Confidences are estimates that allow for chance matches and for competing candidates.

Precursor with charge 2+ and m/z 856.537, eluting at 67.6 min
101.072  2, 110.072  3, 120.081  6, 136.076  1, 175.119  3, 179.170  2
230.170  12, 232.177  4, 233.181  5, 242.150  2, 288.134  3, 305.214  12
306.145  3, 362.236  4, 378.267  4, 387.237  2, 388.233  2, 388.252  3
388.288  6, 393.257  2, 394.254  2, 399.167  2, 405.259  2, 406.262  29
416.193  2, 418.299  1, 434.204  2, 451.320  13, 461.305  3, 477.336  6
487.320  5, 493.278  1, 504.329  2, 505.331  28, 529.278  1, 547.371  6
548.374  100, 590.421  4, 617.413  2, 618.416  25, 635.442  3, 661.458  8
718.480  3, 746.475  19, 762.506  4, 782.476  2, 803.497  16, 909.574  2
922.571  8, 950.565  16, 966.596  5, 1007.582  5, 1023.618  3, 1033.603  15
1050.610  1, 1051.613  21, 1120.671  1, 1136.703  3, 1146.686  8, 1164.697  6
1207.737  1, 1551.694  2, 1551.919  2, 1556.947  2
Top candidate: (tmtpro)-TVLQGFTIPK(tmtpro) (confident, 99%)
Mods: a TMTpro tag on the N-terminus and a TMTpro tag on K10
Intensity explained: 80%
Bonds covered: 9 of 9
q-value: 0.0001
Protein: Cytochrome P450 2U1 (Cyp2u1, Q9CX98)
Location: 415-424
Precursor neutral mass: 1711.059 Da
Fragment matches: 548.374 (y2) | 406.262 (b1) | 505.331 (b2) | 618.416 (b3) | 1051.613 (b7) | 746.475 (b4) | 950.565 (b6) | 803.497 (b5) | 1033.603 (b7-H2O) | 451.320 (y1) | 305.214 (whole tag) | 922.571 (a6) | 661.458 (y3) | 1146.686 (b8-H2O) | 120.081 (imm F) | 1164.697 (b8) | 477.336 (a2) | 487.320 (b2-H2O) | 966.596 (y6) | 378.267 (a1) | 762.506 (y4) | 590.421 (a3) | 1136.703 (a8) | 306.145 (GFT internal) | 718.480 (a4) | 1023.618 (a7) | 288.134 (GFT-H2O internal) | 242.150 (LQ internal) | 909.574 (y5) | 101.072 (imm Q) | 434.204 (QGFT internal) | 1207.737 (y8)

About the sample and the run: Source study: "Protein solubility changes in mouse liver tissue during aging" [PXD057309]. The sample derives from Mus musculus. The protease here was trypsin. Fragmentation was carried out by HCD, with Orbitrap Exploris 480 as the instrument.